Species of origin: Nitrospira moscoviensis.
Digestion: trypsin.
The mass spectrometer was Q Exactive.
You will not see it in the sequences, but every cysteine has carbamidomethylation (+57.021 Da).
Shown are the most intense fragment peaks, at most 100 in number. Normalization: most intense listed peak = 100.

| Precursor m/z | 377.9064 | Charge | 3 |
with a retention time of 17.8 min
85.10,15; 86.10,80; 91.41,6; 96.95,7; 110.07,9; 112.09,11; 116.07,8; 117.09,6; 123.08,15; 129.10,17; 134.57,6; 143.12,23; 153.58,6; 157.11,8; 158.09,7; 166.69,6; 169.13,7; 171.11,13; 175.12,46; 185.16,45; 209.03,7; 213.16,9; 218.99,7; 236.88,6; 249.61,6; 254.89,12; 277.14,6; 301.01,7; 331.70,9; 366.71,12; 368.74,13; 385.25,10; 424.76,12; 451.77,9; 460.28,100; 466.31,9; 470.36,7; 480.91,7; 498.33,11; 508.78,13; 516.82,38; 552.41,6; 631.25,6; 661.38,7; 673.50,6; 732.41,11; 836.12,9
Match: VLAVAHRPLR - 0.99
Formula: C51H90N18O11 | Calculated monoisotopic mass: 1130.7036 Da | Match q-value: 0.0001 | Protein: Calcium-transporting ATPase (yloB, A0A0K2GI47) | Organism: Nitrospira moscoviensis | Order not shown by the fragments: V4-R7, P8-L9
Labelled peaks: 175.12 (y1); 385.25 (y3); 424.76 (y7 2+); 460.28 (y8 2+); 516.82 (y9 2+); 213.16 (b2); 157.11 (y1-H2O); 158.09 (y1-NH3); 661.38 (y5-NH3); 366.71 (y6-NH3 2+); 451.77 (y8-NH3 2+); 185.16 (a2); 143.12 (int. AV-CO); 171.11 (int. AV); 86.10 (imm L/I); 110.07 (imm H); 112.09 (imm R-NH3)